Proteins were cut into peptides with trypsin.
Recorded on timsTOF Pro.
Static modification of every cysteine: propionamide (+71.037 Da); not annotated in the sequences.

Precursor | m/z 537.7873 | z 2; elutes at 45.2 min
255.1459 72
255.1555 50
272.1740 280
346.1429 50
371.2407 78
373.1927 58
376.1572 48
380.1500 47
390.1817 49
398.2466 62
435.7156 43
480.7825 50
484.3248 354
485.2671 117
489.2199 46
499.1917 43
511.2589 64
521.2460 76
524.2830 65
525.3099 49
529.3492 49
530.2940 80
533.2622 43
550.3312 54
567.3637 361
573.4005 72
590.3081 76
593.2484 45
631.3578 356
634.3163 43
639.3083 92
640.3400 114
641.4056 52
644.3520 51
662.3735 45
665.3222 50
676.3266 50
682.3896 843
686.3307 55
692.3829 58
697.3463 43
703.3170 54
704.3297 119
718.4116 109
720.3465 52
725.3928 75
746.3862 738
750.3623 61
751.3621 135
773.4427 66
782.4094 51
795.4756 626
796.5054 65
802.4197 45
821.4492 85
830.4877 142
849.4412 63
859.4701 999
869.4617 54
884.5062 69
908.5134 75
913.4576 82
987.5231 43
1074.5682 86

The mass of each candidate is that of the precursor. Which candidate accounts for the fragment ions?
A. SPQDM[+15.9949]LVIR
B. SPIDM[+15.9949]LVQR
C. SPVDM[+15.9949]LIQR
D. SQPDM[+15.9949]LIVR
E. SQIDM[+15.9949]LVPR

E; SQIDM[+15.9949]LVPR. Series b and y, matched ions: 1 for A, 2 for B, 2 for C, 2 for D and 8 for E.

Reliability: 0.99
Ion assignments: 272.1740 (y2) | 371.2407 (y3) | 484.3248 (y4) | 631.3578 (y5) | 746.3862 (y6) | 859.4701 (y7) | 987.5231 (y8) | 704.3297 (b6) | 255.1459 (y2-NH3) | 567.3637 (y5-CH4SO) | 682.3896 (y6-CH4SO) | 795.4756 (y7-CH4SO) | 485.2671 (y8-H2O 2+) | 1074.5682 (parent)